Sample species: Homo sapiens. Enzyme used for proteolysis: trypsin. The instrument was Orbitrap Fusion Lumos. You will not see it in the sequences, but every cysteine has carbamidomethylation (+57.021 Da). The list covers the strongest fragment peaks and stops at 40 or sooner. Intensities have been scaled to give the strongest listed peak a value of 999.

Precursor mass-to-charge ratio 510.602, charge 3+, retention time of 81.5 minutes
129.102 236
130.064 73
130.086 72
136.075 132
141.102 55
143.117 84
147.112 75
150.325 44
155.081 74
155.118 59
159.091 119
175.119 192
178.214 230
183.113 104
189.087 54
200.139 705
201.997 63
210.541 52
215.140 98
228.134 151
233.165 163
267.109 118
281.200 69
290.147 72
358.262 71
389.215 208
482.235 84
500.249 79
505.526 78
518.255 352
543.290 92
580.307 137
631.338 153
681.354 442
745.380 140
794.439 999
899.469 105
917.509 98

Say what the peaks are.
- y1 +R, 175.119
- y2 +D, 290.147
- y3 +V, 389.215
- y4 +E, 518.255
- y5 +L, 631.338
- y6 +N, 745.380
- b4, 543.290
- b7 +IEN, 899.469
- y4-18, 500.249
- W immonium, 159.091

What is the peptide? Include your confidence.
LKDWIENLEVDR
Confidence: 0.99
Close rivals: none

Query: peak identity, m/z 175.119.
mz=175.119; ion=y1; description=the last residue (R), charge 1+

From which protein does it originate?
Cholesterol transporter ABCA5 (ABCA5, Q8WWZ7), residues 1534 to 1545.

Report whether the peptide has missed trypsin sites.
1 altogether: after K2.

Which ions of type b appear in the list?
b4 and b7.